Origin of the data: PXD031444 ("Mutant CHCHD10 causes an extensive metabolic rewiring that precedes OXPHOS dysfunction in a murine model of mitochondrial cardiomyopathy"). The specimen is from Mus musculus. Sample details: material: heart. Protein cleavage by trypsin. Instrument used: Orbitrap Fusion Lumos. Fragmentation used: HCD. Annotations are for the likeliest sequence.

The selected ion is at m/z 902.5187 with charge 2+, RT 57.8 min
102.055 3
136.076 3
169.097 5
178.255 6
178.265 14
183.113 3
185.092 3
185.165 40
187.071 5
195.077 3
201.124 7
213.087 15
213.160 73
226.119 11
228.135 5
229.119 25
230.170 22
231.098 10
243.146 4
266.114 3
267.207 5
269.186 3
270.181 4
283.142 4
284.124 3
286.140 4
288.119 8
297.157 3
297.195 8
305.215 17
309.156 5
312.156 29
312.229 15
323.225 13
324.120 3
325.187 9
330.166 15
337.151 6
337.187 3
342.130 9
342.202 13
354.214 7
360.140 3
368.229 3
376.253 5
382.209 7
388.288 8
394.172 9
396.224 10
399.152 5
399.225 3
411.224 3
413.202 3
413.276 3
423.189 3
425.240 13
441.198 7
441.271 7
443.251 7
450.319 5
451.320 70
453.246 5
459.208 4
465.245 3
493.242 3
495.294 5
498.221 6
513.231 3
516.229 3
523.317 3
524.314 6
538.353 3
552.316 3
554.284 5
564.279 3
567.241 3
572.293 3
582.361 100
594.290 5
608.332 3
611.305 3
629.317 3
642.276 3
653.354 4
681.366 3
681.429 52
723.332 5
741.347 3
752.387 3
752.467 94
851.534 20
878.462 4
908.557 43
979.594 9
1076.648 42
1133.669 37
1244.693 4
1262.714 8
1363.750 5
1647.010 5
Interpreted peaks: 451.320 y1 +K[TMTpro]; 582.361 y2 +M; 681.429 y3 +V; 752.467 y4 +A; 851.534 y5 +V; 908.557 y6 +G; 979.594 y7 +A; 1076.648 y8 +P; 1133.669 y9 +G; 1262.714 y10 +E; 1363.750 y11 +T; 213.160 b2 +VL; 312.229 b3 +V; 441.271 b4 +E; 1244.693 y10-H2O; 524.314 b5-H2O; 653.354 b6-H2O; 878.462 b9-H2O; 185.165 a2; 413.276 a4; 169.097 int PA; 187.071 int EG; 201.124 int VE-CO; 213.087 int ET-H2O; 226.119 int GPA; 228.135 int AGV; 229.119 int VE; 231.098 int ET; 266.114 int EGP-H2O; 270.181 int VAV; 283.142 int GPAG; 284.124 int EGP; 288.119 int TEG; 312.156 int VET-H2O; 325.187 int PAGV; 330.166 int VET; 342.130 int ETE-H2O; 342.202 int LVE; 360.140 int ETE; 396.224 int PAGVA; 443.251 int LVET; 459.208 int VETE; 495.294 int PAGVAV; 102.055 Imm-E; 305.215 whole tag
Candidates:
1) VLVETEGPAGVAVMK[TMTpro] | 0.99
Precursor error: +5.1 ppm | Bonds covered: 13 of 14 | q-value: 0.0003 | Species: Mus musculus | Observed mass: 1803.023 Da